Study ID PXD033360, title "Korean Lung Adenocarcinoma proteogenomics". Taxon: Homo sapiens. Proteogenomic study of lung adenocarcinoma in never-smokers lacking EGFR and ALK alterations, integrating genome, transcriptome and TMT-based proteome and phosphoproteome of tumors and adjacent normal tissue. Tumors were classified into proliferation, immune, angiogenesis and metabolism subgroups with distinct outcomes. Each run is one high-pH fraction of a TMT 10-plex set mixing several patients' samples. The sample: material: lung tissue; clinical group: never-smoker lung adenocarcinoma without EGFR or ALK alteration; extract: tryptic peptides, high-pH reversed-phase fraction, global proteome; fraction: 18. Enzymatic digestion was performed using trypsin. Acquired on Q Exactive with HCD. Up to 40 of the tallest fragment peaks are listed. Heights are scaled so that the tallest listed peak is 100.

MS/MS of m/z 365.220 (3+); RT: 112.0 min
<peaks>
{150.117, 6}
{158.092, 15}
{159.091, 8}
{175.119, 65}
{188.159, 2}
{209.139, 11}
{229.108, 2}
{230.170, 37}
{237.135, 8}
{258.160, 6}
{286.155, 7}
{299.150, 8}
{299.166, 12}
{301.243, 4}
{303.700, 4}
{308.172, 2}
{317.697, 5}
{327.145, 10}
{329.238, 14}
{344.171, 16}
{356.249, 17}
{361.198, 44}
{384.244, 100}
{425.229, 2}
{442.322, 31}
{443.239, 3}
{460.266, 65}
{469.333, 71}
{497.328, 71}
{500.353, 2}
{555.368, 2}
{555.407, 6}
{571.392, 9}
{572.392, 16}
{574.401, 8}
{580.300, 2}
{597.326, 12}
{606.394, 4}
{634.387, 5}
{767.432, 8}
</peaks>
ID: (tmt)-PGLHVWR
P(correct): 0.99
Alternatives: nothing close
Calculated monoisotopic mass: 1092.6395 Da; Explained intensity: 82%; Backbone bonds with an ion: 6 of 6; From protein: Macrophage-capping protein (CAPG, P40121); Protein positions: 19-25; Species: Homo sapiens; Neutral mass: 1092.638 Da; Order taken from the database: none
Annotation: y1-NH3 = 158.092, immonium W = 159.091, y1 = 175.119, int(HV-CO) = 209.139, cleaved tag = 230.170, int(HV) = 237.135, int(VW-CO) = 258.160, int(VW) = 286.155, y4(2+) = 299.166, int(GLH) = 308.172, b4(2+) = 317.697, y2-NH3 = 344.171, a2 = 356.249, y2 = 361.198, b2 = 384.244, y3-NH3 = 443.239, y3 = 460.266, a3 = 469.333, b3 = 497.328, y4-NH3 = 580.300, y4 = 597.326, a4 = 606.394, b4 = 634.387, y6 = 767.432